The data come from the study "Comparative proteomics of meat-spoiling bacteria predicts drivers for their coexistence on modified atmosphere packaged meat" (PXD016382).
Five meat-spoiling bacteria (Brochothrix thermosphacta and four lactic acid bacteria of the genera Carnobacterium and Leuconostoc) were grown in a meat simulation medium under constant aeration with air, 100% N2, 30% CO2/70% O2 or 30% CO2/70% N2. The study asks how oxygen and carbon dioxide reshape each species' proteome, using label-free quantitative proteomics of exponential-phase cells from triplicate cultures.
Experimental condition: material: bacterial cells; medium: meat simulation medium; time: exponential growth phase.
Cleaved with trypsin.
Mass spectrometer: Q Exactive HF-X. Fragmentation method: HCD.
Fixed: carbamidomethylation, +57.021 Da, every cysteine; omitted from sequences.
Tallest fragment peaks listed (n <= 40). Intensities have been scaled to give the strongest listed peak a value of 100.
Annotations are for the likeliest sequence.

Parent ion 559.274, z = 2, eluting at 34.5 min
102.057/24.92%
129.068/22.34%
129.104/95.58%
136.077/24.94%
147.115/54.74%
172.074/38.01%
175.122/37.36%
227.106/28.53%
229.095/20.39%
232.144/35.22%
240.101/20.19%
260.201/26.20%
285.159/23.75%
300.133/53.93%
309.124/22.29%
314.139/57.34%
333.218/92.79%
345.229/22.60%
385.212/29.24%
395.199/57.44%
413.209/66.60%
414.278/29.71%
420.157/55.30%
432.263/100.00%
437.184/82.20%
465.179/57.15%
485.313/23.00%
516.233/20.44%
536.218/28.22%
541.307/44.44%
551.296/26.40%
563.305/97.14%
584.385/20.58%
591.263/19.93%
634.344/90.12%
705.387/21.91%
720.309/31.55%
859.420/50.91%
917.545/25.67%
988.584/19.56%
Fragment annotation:
ion	m/z
immonium E	102.06
b2	172.07
y1	175.12
b3	285.16
y5	591.26
y6	720.31
Assignment: GNILEN[Deamidated]GM[Oxidation]PR (60%); or none of these (40%)
Observed mass: 1116.533 Da